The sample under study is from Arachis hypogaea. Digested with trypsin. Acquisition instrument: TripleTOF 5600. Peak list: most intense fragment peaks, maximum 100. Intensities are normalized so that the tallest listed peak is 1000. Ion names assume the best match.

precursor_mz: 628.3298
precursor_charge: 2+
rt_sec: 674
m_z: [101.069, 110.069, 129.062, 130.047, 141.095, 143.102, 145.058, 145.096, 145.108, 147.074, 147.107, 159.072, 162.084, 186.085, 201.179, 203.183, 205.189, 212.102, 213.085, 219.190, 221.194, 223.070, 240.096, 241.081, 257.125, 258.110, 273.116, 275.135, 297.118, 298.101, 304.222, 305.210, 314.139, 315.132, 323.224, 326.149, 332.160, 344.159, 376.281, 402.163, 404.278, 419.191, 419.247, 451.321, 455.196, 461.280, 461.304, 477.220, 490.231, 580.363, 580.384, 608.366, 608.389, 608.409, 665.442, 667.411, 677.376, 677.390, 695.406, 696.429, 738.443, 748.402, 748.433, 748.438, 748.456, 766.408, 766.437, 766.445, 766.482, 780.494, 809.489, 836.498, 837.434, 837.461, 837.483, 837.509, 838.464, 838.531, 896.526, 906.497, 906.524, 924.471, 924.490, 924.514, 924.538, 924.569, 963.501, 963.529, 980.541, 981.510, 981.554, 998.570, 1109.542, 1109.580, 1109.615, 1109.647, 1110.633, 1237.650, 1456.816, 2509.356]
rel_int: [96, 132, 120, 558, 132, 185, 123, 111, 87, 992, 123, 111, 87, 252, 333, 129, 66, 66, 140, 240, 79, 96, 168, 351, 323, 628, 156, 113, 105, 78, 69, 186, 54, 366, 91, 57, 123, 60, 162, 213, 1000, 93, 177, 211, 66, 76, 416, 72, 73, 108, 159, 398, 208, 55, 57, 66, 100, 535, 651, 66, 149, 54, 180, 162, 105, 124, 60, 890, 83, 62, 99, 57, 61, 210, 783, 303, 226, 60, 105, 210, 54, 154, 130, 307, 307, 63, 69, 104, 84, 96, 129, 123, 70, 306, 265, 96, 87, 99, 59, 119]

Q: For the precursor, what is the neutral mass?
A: Subtract 1.00728 from the m/z and multiply the result by 2: 1254.645 Da.

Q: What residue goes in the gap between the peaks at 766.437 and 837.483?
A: Subtraction gives 71.046, which matches the residue mass of alanine (A) (71.037).

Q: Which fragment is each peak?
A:
y1	147.074
y2	275.135
y3	332.160
y4	419.191
y5	490.231
b1	404.278
b2	461.304
b3	608.366
b4	695.406
b5	766.437
b6	837.483
b7	924.514
b9	1109.580
y1-NH3	130.047
y2-H2O	257.125
y2-NH3	258.110
y3-NH3	315.132
y4-NH3	402.163
b4-H2O	677.390
b5-H2O	748.433
b7-H2O	906.497
b8-H2O	963.529
a1	376.281
a3	580.384
a4	667.411
a5	738.443
a6	809.489
int. ASGQ	344.159

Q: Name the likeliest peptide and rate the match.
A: (+304.21)-VGFSAASGQQ (almost certain, 99%)

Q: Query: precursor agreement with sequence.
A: The calculated m/z equals 628.3328; accordingly, the error equals -4.8 ppm.

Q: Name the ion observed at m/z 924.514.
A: That peak, m/z 924.514, is b7: the first 7 residues (VGFSAAS), charge 1+.